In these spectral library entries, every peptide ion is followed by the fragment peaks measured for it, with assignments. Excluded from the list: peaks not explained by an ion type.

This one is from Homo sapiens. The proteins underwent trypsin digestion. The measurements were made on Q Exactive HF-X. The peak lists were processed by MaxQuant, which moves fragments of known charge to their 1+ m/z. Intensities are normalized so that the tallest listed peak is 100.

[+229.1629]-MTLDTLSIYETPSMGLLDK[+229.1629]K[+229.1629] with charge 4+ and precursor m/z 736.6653
136.076 <35> imm. Y; 157.097 <4> int(PS-CO); 185.092 <8> int(PS); 230.170 <36> whole tag; 265.118 <9> int(YE-CO); 293.113 <15> int(YE)
376.275 <21> y1; 462.258 <5> b2; 537.868 <4> y5^2+; 575.342 <8> b3; 690.369 <36> b4; 733.532 <38> y2
773.406 <12> b5-H2O; 791.416 <36> b5; 848.559 <9> y3; 886.497 <5> b6-H2O; 904.502 <13> b6; 961.642 <12> y4
973.522 <64> b7-H2O; 991.532 <34> b7; 1086.605 <11> b8-H2O; 1104.614 <6> b8; 1131.750 <27> y6; 1262.790 <17> y7
1349.823 <26> y8; 1446.874 <100> y9; 1529.899 <6> y10-H2O; 1547.918 <23> y10; 1658.947 <7> y11-H2O; 1676.965 <11> y11
1840.026 <14> y12
Conf.: near certain, 99%

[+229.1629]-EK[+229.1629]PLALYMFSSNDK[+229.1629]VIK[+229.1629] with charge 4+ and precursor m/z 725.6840
120.081 <16> imm. F; 136.076 <15> imm. Y; 230.170 <100> whole tag; 359.213 <7> b1; 376.276 <47> y1; 489.360 <26> y2
588.430 <8> y3; 674.915 <11> y8^2+; 688.475 <13> a2; 716.471 <15> b2; 898.615 <16> a4; 926.609 <25> b4
945.688 <35> y4; 969.651 <12> a5; 997.646 <63> b5; 1082.738 <14> a6; 1110.730 <70> b6; 1245.800 <13> a7
1261.792 <12> y7; 1273.795 <55> b7; 1404.834 <18> b8; 1495.891 <29> y9; 1626.931 <22> y10; 1789.992 <20> y11
1903.078 <8> y12
Conf.: near certain, 99%

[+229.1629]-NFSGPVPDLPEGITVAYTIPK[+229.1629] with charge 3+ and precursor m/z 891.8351
120.081 <5> imm. F; 136.076 <5> imm. Y; 173.129 <1> int(TV-CO); 185.092 <1> int(PD-CO); 199.108 <4> int(PE-CO); 201.124 <2> int(TV)
211.145 <1> int(LP); 213.087 <9> int(PD); 227.103 <10> int(PE); 229.119 <2> int(DL); 230.170 <23> whole tag; 254.150 <2> int(GPV)
272.161 <2> int(GIT); 284.124 <18> int(PEG); 318.145 <1> int(AYT-H2O); 326.172 <6> int(PDL); 336.156 <1> int(AYT); 344.213 <3> b1
376.276 <11> y1; 397.209 <5> int(LPEG); 473.329 <100> y2; 498.256 <2> int(PEGIT); 552.265 <2> int(PDLPE); 586.414 <9> y3
609.287 <4> int(PDLPEG); 635.335 <7> b4; 687.461 <11> y4; 732.388 <1> b5; 803.461 <12> a6; 831.457 <53> b6
850.524 <11> y5; 921.560 <8> y6; 1043.537 <26> b8; 1156.620 <36> b9
Conf.: near certain, 99%